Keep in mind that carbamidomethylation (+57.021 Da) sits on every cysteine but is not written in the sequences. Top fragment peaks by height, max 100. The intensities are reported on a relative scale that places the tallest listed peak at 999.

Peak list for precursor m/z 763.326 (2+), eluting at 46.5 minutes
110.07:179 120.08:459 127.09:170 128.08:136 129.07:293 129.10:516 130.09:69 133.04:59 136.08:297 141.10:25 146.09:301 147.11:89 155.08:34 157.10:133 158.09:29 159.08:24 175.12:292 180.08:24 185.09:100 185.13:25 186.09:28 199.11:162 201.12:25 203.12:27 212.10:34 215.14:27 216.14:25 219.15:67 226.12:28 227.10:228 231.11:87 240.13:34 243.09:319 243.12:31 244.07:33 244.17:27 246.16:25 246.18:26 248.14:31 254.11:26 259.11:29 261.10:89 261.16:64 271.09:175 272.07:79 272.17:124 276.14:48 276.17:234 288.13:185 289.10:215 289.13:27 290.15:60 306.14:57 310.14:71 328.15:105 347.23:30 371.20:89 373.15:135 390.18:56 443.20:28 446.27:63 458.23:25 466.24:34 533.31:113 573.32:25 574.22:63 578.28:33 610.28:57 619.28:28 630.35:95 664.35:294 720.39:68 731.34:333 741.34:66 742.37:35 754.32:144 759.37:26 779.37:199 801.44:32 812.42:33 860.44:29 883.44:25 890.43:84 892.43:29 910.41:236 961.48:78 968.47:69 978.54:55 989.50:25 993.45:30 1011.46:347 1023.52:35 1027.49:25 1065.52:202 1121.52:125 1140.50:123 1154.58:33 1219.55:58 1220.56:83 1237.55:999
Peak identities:
mz,ion
175.12,y1+
446.27,y4+
533.31,y5+
664.35,y6+
779.37,y7+
910.41,y8+
1011.46,y9+
1140.50,y10+
1237.55,y11+
619.28,y11++
289.10,b2+
158.09,y1-NH3+
993.45,y9-H2O+
1219.55,y11-H2O+
610.28,y11-H2O++
271.09,b2-H2O+
272.07,b2-NH3+
261.10,a2+
754.32,precursor-H2O++
310.14,int(PET-H2O)
328.15,int(PET)
574.22,int(PETMD)
133.04,immonium C(cam)
1220.56,y11-H2O+ 13C
First choice: QCPETMDMSASIR (99%)
Theoretical neutral mass: 1524.6371 Da; Explained intensity: 36%; Backbone bonds with an ion: 9 of 12; Organism: Dreissena polymorpha; Precursor neutral mass: 1524.637 Da; Peptide ends: one end was not made by the enzyme; Order taken from the database: Q1-C2, A10-I12

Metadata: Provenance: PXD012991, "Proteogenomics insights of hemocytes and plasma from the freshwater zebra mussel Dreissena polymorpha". This sample is of Dreissena polymorpha origin. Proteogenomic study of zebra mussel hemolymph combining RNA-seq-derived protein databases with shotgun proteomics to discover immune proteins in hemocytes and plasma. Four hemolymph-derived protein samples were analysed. The sample was digested using trypsin. Mass spectrometer: Q Exactive.